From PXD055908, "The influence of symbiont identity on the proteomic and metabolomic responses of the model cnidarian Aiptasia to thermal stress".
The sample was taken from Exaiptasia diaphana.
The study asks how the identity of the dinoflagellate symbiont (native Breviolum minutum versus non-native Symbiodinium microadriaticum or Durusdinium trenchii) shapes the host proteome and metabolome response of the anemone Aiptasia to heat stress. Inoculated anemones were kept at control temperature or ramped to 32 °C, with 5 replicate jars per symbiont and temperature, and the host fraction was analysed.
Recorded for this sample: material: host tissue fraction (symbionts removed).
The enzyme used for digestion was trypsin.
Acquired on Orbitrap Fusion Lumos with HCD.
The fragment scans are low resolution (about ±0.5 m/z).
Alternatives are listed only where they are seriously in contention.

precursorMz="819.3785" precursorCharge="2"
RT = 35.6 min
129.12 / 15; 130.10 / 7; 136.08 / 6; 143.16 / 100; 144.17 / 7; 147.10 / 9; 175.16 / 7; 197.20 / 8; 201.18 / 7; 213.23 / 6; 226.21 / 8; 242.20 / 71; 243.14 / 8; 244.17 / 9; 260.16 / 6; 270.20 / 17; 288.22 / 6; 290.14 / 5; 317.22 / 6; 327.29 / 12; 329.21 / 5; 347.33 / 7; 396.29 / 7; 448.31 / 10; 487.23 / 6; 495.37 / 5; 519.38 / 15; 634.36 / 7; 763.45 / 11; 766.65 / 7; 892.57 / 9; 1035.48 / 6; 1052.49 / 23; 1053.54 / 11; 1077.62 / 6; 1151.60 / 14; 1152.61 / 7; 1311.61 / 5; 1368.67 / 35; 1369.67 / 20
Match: (cam)-IVGC(cam)VC(cam)EEDATSIK
Estimated probability: 0.70
Not ruled out: n/a
Observed mass: 1636.742 Da
Marked peaks: y1-H2O 129.12, a1 143.16, y1 147.10, a2 242.20, y2 260.16, b2 270.20, b3 327.29, y3-H2O 329.21, y3 347.33, y4 448.31, b4 487.23, y5 519.38, y6 634.36, y7 763.45, y8 892.57, y9-NH3 1035.48, y9 1052.49, y9 isotope 1053.54, y10 1151.60, y10 isotope 1152.61, y11 1311.61, y12 1368.67, y12 isotope 1369.67